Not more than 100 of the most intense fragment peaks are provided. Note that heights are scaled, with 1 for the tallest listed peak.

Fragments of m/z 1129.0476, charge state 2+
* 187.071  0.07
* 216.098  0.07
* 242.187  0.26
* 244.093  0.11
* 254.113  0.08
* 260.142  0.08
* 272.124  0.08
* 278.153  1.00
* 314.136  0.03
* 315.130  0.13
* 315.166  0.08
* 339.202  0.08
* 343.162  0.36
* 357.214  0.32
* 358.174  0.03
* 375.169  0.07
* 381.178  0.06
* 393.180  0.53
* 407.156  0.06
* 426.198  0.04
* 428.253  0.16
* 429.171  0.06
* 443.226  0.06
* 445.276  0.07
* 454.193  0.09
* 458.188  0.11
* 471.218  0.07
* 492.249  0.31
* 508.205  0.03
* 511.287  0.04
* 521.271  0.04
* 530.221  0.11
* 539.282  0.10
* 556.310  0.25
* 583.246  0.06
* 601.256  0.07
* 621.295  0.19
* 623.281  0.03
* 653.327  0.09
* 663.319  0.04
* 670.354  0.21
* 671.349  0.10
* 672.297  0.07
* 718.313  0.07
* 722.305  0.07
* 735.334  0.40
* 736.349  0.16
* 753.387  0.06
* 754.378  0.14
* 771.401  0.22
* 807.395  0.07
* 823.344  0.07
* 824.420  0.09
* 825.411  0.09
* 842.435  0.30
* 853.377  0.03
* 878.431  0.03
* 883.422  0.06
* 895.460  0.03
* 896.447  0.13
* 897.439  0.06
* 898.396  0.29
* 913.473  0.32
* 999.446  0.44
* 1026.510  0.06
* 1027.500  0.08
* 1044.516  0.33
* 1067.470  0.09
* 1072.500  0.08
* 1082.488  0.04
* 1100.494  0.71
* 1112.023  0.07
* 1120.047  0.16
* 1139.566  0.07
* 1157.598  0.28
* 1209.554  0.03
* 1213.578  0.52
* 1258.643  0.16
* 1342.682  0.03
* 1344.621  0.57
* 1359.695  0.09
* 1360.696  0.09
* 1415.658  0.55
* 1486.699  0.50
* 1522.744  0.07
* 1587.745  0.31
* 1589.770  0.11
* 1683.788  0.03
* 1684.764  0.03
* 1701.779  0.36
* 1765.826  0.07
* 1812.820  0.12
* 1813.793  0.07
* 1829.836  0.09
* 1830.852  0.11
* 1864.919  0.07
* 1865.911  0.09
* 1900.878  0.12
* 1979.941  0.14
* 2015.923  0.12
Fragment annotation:
* 187.071 = internal-DA
* 216.098 = internal-NT
* 242.187 = b2
* 244.093 = internal-NE
* 260.142 = y2-H2O
* 278.153 = y2
* 315.130 = internal-DAQ
* 315.166 = internal-KDA
* 339.202 = b3-H2O
* 343.162 = internal-NEV
* 357.214 = b3
* 358.174 = internal-NTAA
* 375.169 = y3-H2O
* 393.180 = y3
* 407.156 = internal-YNE
* 428.253 = b4
* 429.171 = internal-DAQN
* 443.226 = internal-KDAQ
* 458.188 = internal-NEVD
* 492.249 = y4
* 508.205 = internal-TYNE
* 539.282 = b5-NH3
* 556.310 = b5
* 621.295 = y5
* 653.327 = b6-NH3
* 670.354 = b6
* 671.349 = b13-H2O++
* 718.313 = y6-NH3
* 735.334 = y6
* 753.387 = b7-H2O
* 754.378 = b7-NH3
* 771.401 = b7
* 824.420 = b8-H2O
* 825.411 = b8-NH3
* 842.435 = b8
* 883.422 = b16++
* 895.460 = b9-H2O
* 896.447 = b9-NH3
* 898.396 = y7
* 913.473 = b9
* 999.446 = y8
* 1026.510 = b10-H2O
* 1044.516 = b10
* 1072.500 = y19++
* 1082.488 = y9-H2O
* 1100.494 = y9
* 1120.047 = precursor-H2O++
* 1157.598 = b11
* 1213.578 = y10
* 1258.643 = b12
* 1344.621 = y11
* 1359.695 = b13
* 1360.696 = b13 13C
* 1415.658 = y12
* 1486.699 = y13
* 1587.745 = y14
* 1683.788 = y15-H2O
* 1684.764 = y15-NH3
* 1701.779 = y15
* 1812.820 = y16-NH3
* 1829.836 = y16
* 1830.852 = y16 13C
* 1864.919 = b17
* 1865.911 = b17 13C
* 1900.878 = y17
* 1979.941 = b18
* 2015.923 = y18
Putative IDs:
1) LKDAQNTAAMLTTYNEVDMK (confidence 0.99)
Modifications: none
Monoisotopic mass: 2256.0766 Da
Error: +1.8 ppm
Bonds covered: 18 of 19
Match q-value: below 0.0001
Order not fixed by the main ion series: M19-K20

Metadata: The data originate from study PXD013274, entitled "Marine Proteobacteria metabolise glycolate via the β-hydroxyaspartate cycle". The sample material stems from Paracoccus denitrificans PD1222. Sample details: strain: PD1222; material: cells; time: mid-exponential phase; extract: SDS lysate, tryptic peptides (SP3). Protein digestion was performed with trypsin. Source instrument: Q Exactive.